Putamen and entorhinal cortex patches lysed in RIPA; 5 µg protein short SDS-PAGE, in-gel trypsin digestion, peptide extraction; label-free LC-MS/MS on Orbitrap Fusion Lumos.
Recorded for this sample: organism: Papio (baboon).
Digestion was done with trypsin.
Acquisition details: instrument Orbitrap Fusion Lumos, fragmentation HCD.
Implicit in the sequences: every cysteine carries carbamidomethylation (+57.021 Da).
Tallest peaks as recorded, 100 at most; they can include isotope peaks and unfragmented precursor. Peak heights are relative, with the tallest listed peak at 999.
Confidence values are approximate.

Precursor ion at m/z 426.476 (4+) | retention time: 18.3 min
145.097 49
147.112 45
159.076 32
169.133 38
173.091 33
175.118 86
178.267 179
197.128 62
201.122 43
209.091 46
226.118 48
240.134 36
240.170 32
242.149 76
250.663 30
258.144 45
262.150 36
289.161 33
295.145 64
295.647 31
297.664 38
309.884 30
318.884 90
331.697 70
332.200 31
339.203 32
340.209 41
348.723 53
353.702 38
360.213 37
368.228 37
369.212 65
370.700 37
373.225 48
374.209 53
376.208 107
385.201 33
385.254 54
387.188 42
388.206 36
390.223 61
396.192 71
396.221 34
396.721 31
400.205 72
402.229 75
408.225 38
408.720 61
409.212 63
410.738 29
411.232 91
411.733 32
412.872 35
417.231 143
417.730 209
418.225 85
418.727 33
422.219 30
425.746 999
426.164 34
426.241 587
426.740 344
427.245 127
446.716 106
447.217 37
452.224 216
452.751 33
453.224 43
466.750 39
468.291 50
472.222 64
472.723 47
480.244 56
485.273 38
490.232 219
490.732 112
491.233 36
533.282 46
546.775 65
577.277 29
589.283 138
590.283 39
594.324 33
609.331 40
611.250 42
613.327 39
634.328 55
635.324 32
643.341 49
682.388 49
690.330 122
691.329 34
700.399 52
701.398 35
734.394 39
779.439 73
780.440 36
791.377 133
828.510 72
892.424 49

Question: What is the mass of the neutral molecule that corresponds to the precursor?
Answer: The calculation (m/z − 1.00728) × 4 returns 1701.875 Da.

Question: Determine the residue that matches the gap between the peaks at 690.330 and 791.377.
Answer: The gap equals 101.047 and corresponds to threonine (T), which has a residue mass of 101.048.

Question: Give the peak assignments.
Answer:
175.118,y1
289.161,y2
452.224,y3
589.283,y4
295.145,y4²⁺
690.330,y5
791.377,y6
396.192,y6²⁺
892.424,y7
446.716,y7²⁺
490.232,y8²⁺
546.775,y9²⁺
242.149,b4²⁺
387.188,y6-H2O²⁺
240.170,b2-NH3
368.228,b3-H2O
369.212,b3-NH3
594.324,b5-NH3
297.664,b5-NH3²⁺
422.219,parent-NH3⁴⁺
339.203,internal PQI
295.647,y4²⁺ iso1
447.217,y7²⁺ iso1
453.224,y3 iso1
490.732,y8²⁺ iso1
491.233,y8²⁺ iso2
590.283,y4 iso1
691.329,y5 iso1

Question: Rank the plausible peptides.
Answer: {"KKEPQISTTTHYNR": "99%"}